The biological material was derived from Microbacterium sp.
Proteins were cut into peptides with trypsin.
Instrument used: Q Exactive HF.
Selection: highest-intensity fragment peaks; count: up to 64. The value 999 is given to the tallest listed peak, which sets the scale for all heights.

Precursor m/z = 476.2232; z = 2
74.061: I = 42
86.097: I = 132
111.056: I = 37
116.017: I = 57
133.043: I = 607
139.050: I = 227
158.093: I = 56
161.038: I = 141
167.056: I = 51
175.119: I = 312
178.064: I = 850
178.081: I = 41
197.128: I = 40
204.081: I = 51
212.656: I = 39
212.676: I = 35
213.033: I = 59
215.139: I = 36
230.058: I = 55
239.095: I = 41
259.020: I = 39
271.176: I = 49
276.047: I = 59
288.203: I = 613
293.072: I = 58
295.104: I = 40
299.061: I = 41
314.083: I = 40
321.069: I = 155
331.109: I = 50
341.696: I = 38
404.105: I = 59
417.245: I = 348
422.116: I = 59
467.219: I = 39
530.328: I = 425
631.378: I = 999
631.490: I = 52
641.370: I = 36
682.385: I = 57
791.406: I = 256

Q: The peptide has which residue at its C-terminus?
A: R = arginine.

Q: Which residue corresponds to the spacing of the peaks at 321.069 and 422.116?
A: The spacing of 101.047 matches threonine (T), whose residue mass is 101.048.

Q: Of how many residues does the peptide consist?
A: The peptide is 7 residues long.

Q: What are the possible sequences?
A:
1) C(cam)C(cam)TLELR 99%

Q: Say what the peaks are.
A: y1 +R at 175.119, y2 +L at 288.203, y3 +E at 417.245, y4 +L at 530.328, y5 +T at 631.378, y6 +C(cam) at 791.406, b2 +C(cam)C(cam) at 321.069, b3 +T at 422.116, y1-NH3 at 158.093, y2-NH3 at 271.176, b3-H2O at 404.105, a1 at 133.043, a2 at 293.072, precursor-H2O(2+) at 467.219, int TL-H2O at 197.128, int TL at 215.139, immonium T at 74.061, immonium L/I at 86.097